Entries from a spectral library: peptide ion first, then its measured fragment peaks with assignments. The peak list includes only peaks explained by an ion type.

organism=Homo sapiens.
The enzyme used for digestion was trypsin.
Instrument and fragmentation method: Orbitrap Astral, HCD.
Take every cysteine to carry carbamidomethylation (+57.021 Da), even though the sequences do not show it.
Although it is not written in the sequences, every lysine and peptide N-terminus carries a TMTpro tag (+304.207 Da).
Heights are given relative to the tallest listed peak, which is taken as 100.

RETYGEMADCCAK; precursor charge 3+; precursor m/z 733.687
112.09 13 immonium R-NH3
136.08 18 immonium Y
305.21 38 intact tag
346.21 22 b3++
451.32 61 y1
520.77 100 b6++
522.36 68 y2
621.81 30 b8++
679.32 80 b9++
682.39 37 y3
839.35 40 b11++
842.42 27 y4
957.44 25 y5
1040.53 63 b6
1154.55 14 b7-NH3
1171.57 18 b7
Reliability: 99%

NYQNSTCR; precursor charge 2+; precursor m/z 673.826
112.09 19 immonium R-NH3
136.08 14 immonium Y
175.12 100 y1
305.21 21 intact tag
318.12 48 y2-NH3
335.15 24 y2
391.26 15 a1
418.19 21 y3-H2O
419.26 33 b1
620.24 26 y5-NH3
637.27 42 y5
665.31 24 precursor-NH3++
682.39 15 a3
710.38 49 b3
748.30 30 y6-NH3
928.39 50 y7
Reliability: 90%

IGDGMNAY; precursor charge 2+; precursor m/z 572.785
136.08 16 immonium Y
182.08 21 y1
253.12 7 y2
418.31 14 b1
563.78 7 precursor-H2O++
590.35 36 b3
647.37 100 b4
760.39 10 b5-H2O
778.41 25 b5
892.46 17 b6
963.48 13 b7
Reliability: 99%